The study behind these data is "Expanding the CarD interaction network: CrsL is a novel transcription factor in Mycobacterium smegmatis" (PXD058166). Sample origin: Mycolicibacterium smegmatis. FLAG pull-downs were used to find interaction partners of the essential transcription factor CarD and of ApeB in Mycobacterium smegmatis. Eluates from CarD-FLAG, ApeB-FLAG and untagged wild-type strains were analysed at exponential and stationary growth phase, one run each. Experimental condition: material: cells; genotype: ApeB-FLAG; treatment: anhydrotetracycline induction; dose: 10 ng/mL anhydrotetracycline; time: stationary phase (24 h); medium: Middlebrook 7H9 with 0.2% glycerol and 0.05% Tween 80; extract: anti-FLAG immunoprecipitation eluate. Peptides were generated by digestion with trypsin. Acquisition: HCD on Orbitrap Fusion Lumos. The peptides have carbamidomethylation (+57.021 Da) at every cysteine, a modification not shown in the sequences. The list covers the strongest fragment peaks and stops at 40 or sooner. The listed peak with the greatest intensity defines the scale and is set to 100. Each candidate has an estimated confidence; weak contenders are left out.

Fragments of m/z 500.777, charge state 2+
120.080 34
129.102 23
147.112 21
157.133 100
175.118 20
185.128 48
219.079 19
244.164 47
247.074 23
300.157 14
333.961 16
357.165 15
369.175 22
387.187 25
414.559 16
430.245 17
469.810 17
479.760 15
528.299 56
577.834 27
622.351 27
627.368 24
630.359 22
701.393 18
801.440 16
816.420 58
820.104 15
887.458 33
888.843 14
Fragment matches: [(147.112, "y1 +K"), (244.164, "y2 +P"), (430.245, "y3 +W"), (630.359, "y5 +TV"), (701.393, "y6 +A"), (816.420, "y7 +D"), (887.458, "y8 +A"), (185.128, "b2 +LA"), (300.157, "b3 +D"), (129.102, "y1-H2O"), (157.133, "a2"), (387.187, "int DATV")]
Possible sequences:
* LADATVWPK 0.99
PTMs: none
Molecular formula: C47H73N11O13
Explained intensity: 53%
Bonds covered: 7 of 8
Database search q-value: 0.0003
Observed mass: 999.539 Da